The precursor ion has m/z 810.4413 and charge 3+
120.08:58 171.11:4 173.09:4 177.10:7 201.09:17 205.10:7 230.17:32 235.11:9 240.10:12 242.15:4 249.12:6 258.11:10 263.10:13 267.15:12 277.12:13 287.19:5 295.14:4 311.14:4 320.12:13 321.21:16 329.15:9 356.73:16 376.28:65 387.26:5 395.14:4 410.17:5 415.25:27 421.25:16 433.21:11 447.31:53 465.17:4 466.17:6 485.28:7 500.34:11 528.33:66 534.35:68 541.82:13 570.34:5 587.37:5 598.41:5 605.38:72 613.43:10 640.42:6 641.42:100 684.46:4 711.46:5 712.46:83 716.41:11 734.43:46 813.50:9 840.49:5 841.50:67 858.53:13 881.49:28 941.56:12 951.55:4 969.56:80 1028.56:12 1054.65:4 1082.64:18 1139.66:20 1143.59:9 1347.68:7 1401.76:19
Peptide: [+229.1629]-GQLLAEQLGFDFFEASAK[+229.1629] (very strong)
Mods: a TMT 6/10/11-plex tag on the N-terminus and a TMT 6/10/11-plex tag on K18
Elemental formula: C107[13C]8H175N23[15N]2O32
Explained intensity: 91%
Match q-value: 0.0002
Source protein: Ras-related protein Rab-3B (RAB3B, P20337)
Protein's organism: Homo sapiens
Precursor neutral mass: 2428.302 Da
Order not fixed by the main ion series: none
Annotated peaks: 376.28 y1; 447.31 y2; 534.35 y3; 605.38 y4; 734.43 y5; 881.49 y6; 1028.56 y7; 1143.59 y8; 1347.68 y10; 287.19 b1; 415.25 b2; 528.33 b3; 641.42 b4; 712.46 b5; 841.50 b6; 969.56 b7; 1082.64 b8; 1139.66 b9; 1401.76 b11; 587.37 y4-H2O; 716.41 y5-H2O; 951.55 b7-H2O; 387.26 a2; 500.34 a3; 613.43 a4; 684.46 a5; 813.50 a6; 941.56 a7; 1054.65 a8; 171.11 internal LG; 173.09 internal AE-CO; 177.10 internal GF-CO; 201.09 internal AE; 205.10 internal GF; 235.11 internal FD-CO; 240.10 internal EQ-H2O; 242.15 internal QL; 249.12 internal FE-CO; 258.11 internal EQ; 263.10 internal FD; 267.15 internal FF-CO; 277.12 internal FE; 295.14 internal FF; 311.14 internal AEQ-H2O; 320.12 internal GFD; 329.15 internal AEQ; 410.17 internal FDF; 433.21 internal LGFD; 120.08 immonium F; 230.17 whole tag

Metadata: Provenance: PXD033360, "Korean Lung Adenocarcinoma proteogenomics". Origin (species): Homo sapiens. Conditions of this sample: material: lung tissue; clinical group: never-smoker lung adenocarcinoma without EGFR or ALK alteration; extract: tryptic peptides, high-pH reversed-phase fraction, global proteome; fraction: 10. Protein cleavage by trypsin. Acquired on Q Exactive with HCD.